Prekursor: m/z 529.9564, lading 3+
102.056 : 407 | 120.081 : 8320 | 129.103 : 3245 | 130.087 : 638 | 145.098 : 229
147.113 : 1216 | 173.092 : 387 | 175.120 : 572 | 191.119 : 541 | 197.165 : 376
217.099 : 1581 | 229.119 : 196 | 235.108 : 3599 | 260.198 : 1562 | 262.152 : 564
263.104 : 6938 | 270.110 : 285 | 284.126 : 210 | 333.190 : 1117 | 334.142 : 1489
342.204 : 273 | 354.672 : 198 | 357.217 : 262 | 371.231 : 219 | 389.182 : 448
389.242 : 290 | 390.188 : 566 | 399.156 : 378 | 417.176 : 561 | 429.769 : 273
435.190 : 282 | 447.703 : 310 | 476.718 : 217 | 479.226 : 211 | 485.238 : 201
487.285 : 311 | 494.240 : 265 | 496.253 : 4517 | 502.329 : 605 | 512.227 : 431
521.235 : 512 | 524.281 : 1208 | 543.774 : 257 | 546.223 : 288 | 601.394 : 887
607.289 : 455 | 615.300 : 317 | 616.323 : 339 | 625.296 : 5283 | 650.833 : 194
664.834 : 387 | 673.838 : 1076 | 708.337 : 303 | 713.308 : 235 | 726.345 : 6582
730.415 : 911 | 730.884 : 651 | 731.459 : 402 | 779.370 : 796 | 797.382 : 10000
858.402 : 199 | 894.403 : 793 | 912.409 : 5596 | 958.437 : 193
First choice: KIDEEDKEVLEIK
Estimated confidence: about even
Could also be: KIDEEDKEVLELK [about even]
The sequence fits with Ile and with Leu.
Neutral mass: 1586.847 Da
Ion assignments (top candidate): 147.113 [y1] | 260.198 [y2] | 389.242 [y3] | 502.329 [y4] | 601.394 [y5] | 429.769 [y7++] | 487.285 [y8++] | 616.323 [y10++] | 673.838 [y11++] | 357.217 [b3] | 615.300 [b5] | 494.240 [b8++] | 543.774 [b9++] | 664.834 [b11++] | 129.103 [y1-H2O] | 130.087 [y1-NH3] | 371.231 [y3-H2O] | 713.308 [b6-NH3] | 485.238 [b8-H2O++] | 524.281 [precursor-NH3+++] | 102.056 [immonium E]
Probable second peptide in the scan: FDATEYASR, charge 2, m/z 530.24; its peaks: 175.120 [y1] | 262.152 [y2] | 263.104 [b2] | 333.190 [y3] | 334.142 [b3] | 435.190 [b4] | 496.253 [y4] | 625.296 [y5] | 726.345 [y6] | 797.382 [y7] | 912.409 [y8]

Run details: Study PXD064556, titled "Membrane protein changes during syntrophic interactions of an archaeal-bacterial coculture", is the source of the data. Species in the dataset: Nitratidesulfovibrio vulgaris str. Hildenborough and Methanococcus maripaludis S2. Sample conditions: material: whole cells; medium: CCMA medium, anaerobic, 37 °C; time: stationary phase. Enzyme: trypsin. Setup: Orbitrap Exploris 480, HCD.